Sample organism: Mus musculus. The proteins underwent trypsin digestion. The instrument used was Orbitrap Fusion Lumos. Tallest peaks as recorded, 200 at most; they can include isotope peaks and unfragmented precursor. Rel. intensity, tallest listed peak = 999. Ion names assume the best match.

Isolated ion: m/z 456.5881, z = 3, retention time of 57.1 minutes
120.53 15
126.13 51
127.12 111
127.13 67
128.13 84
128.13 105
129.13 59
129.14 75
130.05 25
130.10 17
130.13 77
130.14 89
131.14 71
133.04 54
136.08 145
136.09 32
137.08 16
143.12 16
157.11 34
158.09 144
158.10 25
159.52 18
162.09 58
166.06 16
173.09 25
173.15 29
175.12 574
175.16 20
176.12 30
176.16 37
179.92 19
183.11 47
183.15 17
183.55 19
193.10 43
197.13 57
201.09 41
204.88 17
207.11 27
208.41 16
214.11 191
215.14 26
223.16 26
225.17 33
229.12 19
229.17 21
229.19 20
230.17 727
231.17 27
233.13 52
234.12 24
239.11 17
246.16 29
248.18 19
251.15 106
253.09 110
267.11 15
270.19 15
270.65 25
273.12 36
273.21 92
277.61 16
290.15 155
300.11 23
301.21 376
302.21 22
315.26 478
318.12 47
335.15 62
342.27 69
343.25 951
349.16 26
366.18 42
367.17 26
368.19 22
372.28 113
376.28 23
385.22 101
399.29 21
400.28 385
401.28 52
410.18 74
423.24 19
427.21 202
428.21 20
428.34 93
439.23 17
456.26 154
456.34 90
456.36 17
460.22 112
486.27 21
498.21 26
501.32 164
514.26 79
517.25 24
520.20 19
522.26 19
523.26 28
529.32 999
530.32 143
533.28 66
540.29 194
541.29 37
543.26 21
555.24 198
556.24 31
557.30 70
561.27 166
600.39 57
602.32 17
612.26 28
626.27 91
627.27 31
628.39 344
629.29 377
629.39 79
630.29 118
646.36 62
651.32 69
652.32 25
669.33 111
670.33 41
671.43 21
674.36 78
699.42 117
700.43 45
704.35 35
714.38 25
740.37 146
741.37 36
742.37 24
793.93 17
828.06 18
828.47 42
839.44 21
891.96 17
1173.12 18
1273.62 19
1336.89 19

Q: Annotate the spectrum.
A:
  175.12 y1 +R
  290.15 y2 +D
  427.21 y3 +H
  214.11 y3++
  540.29 y4 +L
  270.65 y4++
  669.33 y5 +E
  740.37 y6 +A
  839.44 y7 +V
  301.21 b1 +[TMT6plex]-A
  400.28 b2 +V
  529.32 b3 +E
  628.39 b4 +V
  699.42 b5 +A
  828.47 b6 +E
  157.11 y1-H2O
  158.09 y1-NH3
  273.12 y2-NH3
  410.18 y3-NH3
  523.26 y4-NH3
  651.32 y5-H2O
  273.21 a1
  372.28 a2
  501.32 a3
  600.39 a4
  671.43 a5
  173.09 internal-AE-CO
  201.09 internal-AE
  223.16 internal-LH-CO
  229.12 internal-VE
  251.15 internal-LH
  253.09 internal-HD
  366.18 internal-LHD
  230.17 cleaved tag
  126.13 reporter
  127.12 reporter
  127.13 reporter
  128.13 reporter
  128.13 reporter
  129.13 reporter
  129.14 reporter
  130.13 reporter
  130.14 reporter
  131.14 reporter
  176.12 y1 iso1
  231.17 cleaved tag iso1
  302.21 b1 iso1
  401.28 b2 iso1
  428.21 y3 iso1
  530.32 b3 iso1
  541.29 y4 iso1
  629.39 b4 iso1
  652.32 y5-H2O iso1
  670.33 y5 iso1
  700.43 b5 iso1
  741.37 y6 iso1
  742.37 y6 iso2

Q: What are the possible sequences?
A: [TMT6plex]-AVEVAELHDR (prob. 99%)

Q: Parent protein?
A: Intraflagellar transport protein 140 homolog (Ift140, E9PY46), residues 889 to 898; the same sequence is also encoded elsewhere (other genes: 1).

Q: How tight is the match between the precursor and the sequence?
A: Expected m/z 456.5875; deviation +1.2 ppm.

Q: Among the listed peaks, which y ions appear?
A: y1, y2, y3, y4, y5, y6 and y7.